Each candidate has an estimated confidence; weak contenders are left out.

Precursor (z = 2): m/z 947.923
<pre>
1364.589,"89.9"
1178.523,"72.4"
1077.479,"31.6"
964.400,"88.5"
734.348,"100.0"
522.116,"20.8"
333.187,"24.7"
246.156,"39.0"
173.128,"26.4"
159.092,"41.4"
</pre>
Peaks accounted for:
* 246.156 = y2+ +AR
* 333.187 = y3+ +S
* 964.400 = y9+
* 1077.479 = y10+ +I
* 1178.523 = y11+ +T
* 1364.589 = y13+ +GE
* 173.128 = a2+
* 159.092 = W immonium
Putative peptide: SLGSWGETIDESNADSAR
Match probability: 90%
Alternative assignments: -
Modifications: none; Formula: C77H119N23O33; Share of listed intensity explained: 77%; Protein: 2-hydroxyacyl-CoA lyase 2 (T26C12.1, O61856); Species: Caenorhabditis elegans; Precursor neutral mass: 1893.831 Da; Order taken from the database: S1-W5, G6-E7, D10-D15, A17-R18

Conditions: Sample: Caenorhabditis elegans. Experimental condition: material: whole animals, neuronal proteins labelled by TurboID; genotype: pan-neuronal pkc-1(A160E) gain of function; pan-neuronal TurboID; time: young adult; extract: streptavidin-enriched proteins, total peptides. Enzymatic digestion was performed using trypsin. The instrument was Q Exactive HF, and the fragmentation method was HCD.